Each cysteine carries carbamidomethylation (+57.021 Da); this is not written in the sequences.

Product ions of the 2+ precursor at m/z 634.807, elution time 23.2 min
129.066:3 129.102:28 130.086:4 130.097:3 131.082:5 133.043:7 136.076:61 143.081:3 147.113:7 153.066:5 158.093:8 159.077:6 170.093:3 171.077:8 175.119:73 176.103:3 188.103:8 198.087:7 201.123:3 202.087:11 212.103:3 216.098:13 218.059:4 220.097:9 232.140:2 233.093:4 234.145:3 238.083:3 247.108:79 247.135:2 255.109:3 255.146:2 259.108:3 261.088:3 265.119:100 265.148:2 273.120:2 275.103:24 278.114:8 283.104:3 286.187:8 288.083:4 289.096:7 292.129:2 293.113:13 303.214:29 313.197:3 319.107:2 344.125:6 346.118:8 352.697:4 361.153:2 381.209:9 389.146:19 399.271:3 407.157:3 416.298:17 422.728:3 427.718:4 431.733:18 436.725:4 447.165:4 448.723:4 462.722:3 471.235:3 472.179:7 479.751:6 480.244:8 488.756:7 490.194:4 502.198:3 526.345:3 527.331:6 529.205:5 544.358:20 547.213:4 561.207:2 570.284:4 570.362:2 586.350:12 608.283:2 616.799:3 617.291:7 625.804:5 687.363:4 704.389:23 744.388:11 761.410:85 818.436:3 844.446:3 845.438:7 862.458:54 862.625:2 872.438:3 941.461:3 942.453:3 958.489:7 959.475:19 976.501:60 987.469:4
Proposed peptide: EYNTGCQIKR
Chance of being right: 0.99
Other candidates: none
Monoisotopic mass: 1267.5979 Da; Order taken from the database: none
Peak identities: 131.08 -> int TG-CO; 133.04 -> imm C(cam); 136.08 -> imm Y; 158.09 -> y1-NH3; 159.08 -> int TG; 175.12 -> y1; 188.10 -> int NT-CO; 198.09 -> int NT-H2O; 216.10 -> int NT; 218.06 -> int GC; 255.11 -> int NTG-H2O; 265.12 -> a2; 273.12 -> int NTG; 275.10 -> b2-H2O; 278.11 -> int YN; 286.19 -> y2-NH3; 289.10 -> int CQ; 293.11 -> b2; 303.21 -> y2; 319.11 -> int TGC; 346.12 -> int GCQ; 352.70 -> y5^2; 381.21 -> y6^2; 389.15 -> b3-H2O; 399.27 -> y3-NH3; 407.16 -> b3; 416.30 -> y3; 422.73 -> y7-H2O^2; 431.73 -> y7^2; 447.17 -> int TGCQ; 479.75 -> y8-H2O^2; 480.24 -> y8-NH3^2; 488.76 -> y8^2; 490.19 -> b4-H2O; 526.35 -> y4-H2O; 527.33 -> y4-NH3; 544.36 -> y4; 547.21 -> b5-H2O; 570.28 -> y9^2; 625.80 -> parent-H2O^2; 687.36 -> y5-NH3; 704.39 -> y5; 744.39 -> y6-NH3; 761.41 -> y6; 844.45 -> y7-H2O; 845.44 -> y7-NH3; 862.46 -> y7; 958.49 -> y8-H2O; 959.48 -> y8-NH3; 976.50 -> y8

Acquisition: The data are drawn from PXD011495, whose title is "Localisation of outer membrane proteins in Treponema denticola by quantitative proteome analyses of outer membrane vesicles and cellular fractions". Derived from Treponema denticola ATCC 35405. Experimental condition: strain: ATCC 35405. Protein digestion was performed with trypsin. The peptide ions were fragmented by HCD; the mass spectrometer was Q Exactive.